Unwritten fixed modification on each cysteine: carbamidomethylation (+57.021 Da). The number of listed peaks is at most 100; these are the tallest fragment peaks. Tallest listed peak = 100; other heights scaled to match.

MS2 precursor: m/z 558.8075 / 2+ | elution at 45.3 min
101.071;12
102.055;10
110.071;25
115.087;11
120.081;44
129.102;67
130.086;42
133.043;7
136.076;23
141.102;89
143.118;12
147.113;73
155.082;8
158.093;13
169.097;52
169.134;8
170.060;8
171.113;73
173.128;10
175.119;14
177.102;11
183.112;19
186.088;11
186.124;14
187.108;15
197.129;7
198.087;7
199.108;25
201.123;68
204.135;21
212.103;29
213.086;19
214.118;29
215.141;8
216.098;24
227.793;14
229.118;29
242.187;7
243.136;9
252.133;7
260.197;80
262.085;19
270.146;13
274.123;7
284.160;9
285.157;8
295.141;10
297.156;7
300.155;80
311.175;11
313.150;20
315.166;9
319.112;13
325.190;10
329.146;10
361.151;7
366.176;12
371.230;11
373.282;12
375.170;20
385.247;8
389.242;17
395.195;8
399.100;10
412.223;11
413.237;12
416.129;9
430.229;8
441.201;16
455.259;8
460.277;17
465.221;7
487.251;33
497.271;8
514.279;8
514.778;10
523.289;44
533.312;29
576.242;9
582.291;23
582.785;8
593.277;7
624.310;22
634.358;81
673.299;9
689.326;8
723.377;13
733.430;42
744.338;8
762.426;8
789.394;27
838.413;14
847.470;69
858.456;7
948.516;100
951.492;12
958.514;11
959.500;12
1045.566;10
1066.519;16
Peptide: APTNVTCILK
Certainty: confident, 99%
Modifications: only the fixed ones; Formula: C48H85N13O15S; Theoretical neutral mass: 1115.6009 Da; Matched intensity: 44%; Bond coverage: 9 of 9; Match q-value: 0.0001; Source protein: von Willebrand factor A domain-containing protein 8 (Vwa8, Q8CC88); Neutral mass: 1115.600 Da; Order not shown by the fragments: none
What each peak is: 147.113 is y1; 260.197 is y2; 373.282 is y3; 533.312 is y4; 634.358 is y5; 733.430 is y6; 847.470 is y7; 948.516 is y8; 1045.566 is y9; 523.289 is y9^2; 169.097 is b2; 270.146 is b3; 744.338 is b7; 129.102 is y1-H2O; 130.086 is y1-NH3; 242.187 is y2-H2O; 514.279 is y9-H2O^2; 514.778 is y9-NH3^2; 252.133 is b3-H2O; 366.176 is b4-H2O; 141.102 is a2; 295.141 is PTN-H2O internal; 297.156 is TNV-H2O internal; 313.150 is PTN internal; 315.166 is TNV internal; 361.151 is VTC internal; 375.170 is TCI internal; 673.299 is PTNVTC internal; 133.043 is imm(C(cam))

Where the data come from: The origin of the sample is Mus musculus. Study of the PWK/PhJ mouse as a model of diet-induced steatohepatitis with cardiac dysfunction. Male and female mice housed at thermoneutral or room temperature were fed chow or Western diet, and liver and heart tissues were profiled by label-free proteomics. Conditions of this sample: strain: PWK/PhJ; material: heart. Enzymatic digestion was performed using trypsin. MS instrument: Orbitrap Exploris 480 | fragmentation: HCD.